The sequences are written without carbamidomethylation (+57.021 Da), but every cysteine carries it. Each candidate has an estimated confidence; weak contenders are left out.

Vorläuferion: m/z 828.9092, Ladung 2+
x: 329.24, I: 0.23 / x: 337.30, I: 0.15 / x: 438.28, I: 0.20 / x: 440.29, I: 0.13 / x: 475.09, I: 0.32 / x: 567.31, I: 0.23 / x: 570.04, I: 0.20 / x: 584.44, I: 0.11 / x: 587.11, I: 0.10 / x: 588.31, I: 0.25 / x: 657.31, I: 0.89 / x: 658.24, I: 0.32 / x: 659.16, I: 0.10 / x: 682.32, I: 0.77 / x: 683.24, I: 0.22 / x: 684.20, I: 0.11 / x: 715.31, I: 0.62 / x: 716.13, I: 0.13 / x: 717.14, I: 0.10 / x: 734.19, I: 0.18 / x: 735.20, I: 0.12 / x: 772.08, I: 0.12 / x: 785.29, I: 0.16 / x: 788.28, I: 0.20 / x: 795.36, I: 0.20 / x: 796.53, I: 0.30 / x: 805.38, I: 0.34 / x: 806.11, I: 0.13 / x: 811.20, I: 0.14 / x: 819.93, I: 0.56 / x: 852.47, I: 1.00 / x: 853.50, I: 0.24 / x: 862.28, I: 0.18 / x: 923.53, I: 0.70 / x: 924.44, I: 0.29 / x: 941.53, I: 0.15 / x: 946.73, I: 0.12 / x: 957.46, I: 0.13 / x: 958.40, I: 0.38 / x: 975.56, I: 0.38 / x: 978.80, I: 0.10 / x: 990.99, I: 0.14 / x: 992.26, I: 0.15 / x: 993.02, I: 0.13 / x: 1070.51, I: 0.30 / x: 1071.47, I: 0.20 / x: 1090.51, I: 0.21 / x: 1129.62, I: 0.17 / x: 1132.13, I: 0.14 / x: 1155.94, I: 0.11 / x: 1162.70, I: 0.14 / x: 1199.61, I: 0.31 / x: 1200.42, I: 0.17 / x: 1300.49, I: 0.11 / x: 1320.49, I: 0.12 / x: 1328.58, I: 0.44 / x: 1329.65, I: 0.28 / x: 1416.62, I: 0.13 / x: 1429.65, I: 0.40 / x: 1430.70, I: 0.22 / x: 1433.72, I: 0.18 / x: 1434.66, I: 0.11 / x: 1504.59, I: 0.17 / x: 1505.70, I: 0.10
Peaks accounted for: 337.30 is y3 +IAK(+6.02); 438.28 is y4 +T; 567.31 is y5 +E; 682.32 is y6 +D; 795.36 is y7 +L; 852.47 is y8 +G; 923.53 is y9 +A; 1070.51 is y10 +M(+15.99); 1199.61 is y11 +E; 1328.58 is y12 +E; 1429.65 is y13 +T; 715.31 is y13 2+; 772.08 is y14 2+ +L; 329.24 is b3 +NLT; 734.19 is b6 +EEM(+15.99); 805.38 is b7 +A; 862.28 is b8 +G; 975.56 is b9 +L; 1090.51 is b10 +D; 1320.49 is b12 +ET; 1433.72 is b13 +I; 1504.59 is b14 +A; 440.29 is b4-H2O; 788.28 is b7-NH3; 957.46 is b9-H2O; 958.40 is b9-NH3; 1416.62 is b13-NH3; 819.93 is precursor-H2O 2+; 683.24 is y6 isotope; 853.50 is y8 isotope; 924.44 is y9 isotope; 1071.47 is y10 isotope; 1200.42 is y11 isotope; 1329.65 is y12 isotope; 1430.70 is y13 isotope; 1434.66 is b13 isotope; 1505.70 is b14 isotope
Assignment: NLTEEM(+15.99)AGLDETIAK(+6.02)
Match confidence: near certain, 99%
Other candidates: n/a
Formula: C62[13C]6H115N17O28S | Mass error: +1.1 ppm | Intensity explained: 69% | Cleavages seen: 14 of 14 | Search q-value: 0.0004 | Order not fixed by the main ion series: none

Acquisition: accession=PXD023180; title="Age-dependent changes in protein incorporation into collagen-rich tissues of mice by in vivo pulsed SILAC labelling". Sample origin: Mus musculus. Bone/cartilage: DTT/IAA, 4 M GuHCl, trypsin; plasma and cryomilled skin: urea/SDS extraction, methanol/chloroform precipitation, trypsin; C18 SPE. Nano-LC (50 cm EASY-Spray, 60 min gradient) on Orbitrap Fusion Lumos or Q Exactive HF. Sample conditions: treatment: pulsed SILAC heavy lysine diet. Peptides were produced with trypsin as the protease. Fragmentation used: CID. MS2 resolution: low (0.5 m/z tolerance).